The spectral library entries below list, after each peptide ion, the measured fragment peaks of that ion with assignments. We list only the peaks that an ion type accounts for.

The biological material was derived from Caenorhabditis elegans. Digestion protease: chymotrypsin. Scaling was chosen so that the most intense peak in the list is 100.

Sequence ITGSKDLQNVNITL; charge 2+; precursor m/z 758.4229
132.1021, 10 (y1) / 186.1238, 13 (int NV-CO) / 187.1444, 50 (a2) / 200.1397, 47 (int NI-CO) / 214.1189, 25 (int NV) /
215.1393, 63 (b2) / 228.1347, 24 (int NI) / 233.1498, 66 (y2) / 470.7428, 17 (b9-NH3 2+) / 528.7891, 20 (b10 2+) /
584.3054, 13 (b6-H2O) / 585.8115, 12 (b11 2+) / 602.3159, 21 (b6) / 715.3994, 20 (b7) / 843.4578, 55 (b8) /
957.5001, 100 (b9) / 1056.5682, 29 (b10) / 1153.5880, 15 (b11-NH3) / 1170.6117, 49 (b11) / 1283.6959, 17 (b12)
Confidence in the match: confident, 99%

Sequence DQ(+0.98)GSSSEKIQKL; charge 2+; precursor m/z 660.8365
217.0824, 100 (a2) / 227.0667, 12 (b2-H2O) / 242.1505, 10 (int IQ) / 245.0773, 87 (b2) / 260.1976, 52 (y2) /
302.0989, 37 (b3) / 370.2461, 25 (y3-H2O) / 371.1208, 11 (b4-H2O) / 388.2564, 11 (y3) / 389.1315, 11 (b4) /
458.2626, 9 (y8-NH3 2+) / 501.3409, 12 (y4) / 629.4362, 20 (y5) / 758.4792, 10 (y6) / 845.5109, 20 (y7) /
915.4080, 12 (b9-H2O) / 932.5436, 34 (y8) / 933.4192, 20 (b9) / 1019.5740, 20 (y9) / 1058.5845, 9 (y10-H2O) /
1061.4789, 14 (b10) / 1076.5961, 55 (y10)
Confidence in the match: probable, 90%